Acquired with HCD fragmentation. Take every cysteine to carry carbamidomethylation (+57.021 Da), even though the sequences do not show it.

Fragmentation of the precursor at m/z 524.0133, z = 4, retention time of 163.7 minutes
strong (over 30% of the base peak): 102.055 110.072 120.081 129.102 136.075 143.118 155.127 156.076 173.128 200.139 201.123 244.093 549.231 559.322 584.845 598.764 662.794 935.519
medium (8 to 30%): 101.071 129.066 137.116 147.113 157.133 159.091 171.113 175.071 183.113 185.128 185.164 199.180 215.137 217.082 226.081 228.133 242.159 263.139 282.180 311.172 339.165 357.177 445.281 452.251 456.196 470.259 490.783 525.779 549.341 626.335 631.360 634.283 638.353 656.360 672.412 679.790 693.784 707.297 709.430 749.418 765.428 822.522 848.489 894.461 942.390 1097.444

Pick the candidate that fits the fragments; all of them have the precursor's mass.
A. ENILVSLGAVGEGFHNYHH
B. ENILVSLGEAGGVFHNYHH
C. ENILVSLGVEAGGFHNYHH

A; ENILVSLGAVGEGFHNYHH. b and y ions matched in the spectrum: 12 for A, 9 for B and 9 for C.

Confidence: near certain
Fragment matches: y1 at 156.076, imm(F) at 120.081, y9++ at 549.231, int. LG-CO at 143.118, imm(H) at 110.072, int. SL-CO at 173.128, int. SL at 201.123, y12++ at 662.794, y10++ at 598.764, a1 at 102.055, b2 at 244.093, imm(Y) at 136.075, int. NI-CO at 200.139, b3 at 357.177, b3-H2O at 339.165, int. GA-CO at 101.071, int. NI at 228.133, int. LG at 171.113, int. SL-H2O at 183.113, y3 at 456.196, b4 at 470.259, b4-H2O at 452.251, b6 at 656.360, y11++ at 634.283, y5 at 707.297, b6-H2O at 638.353, y9 at 1097.444, int. GA at 129.066, b2-H2O at 226.081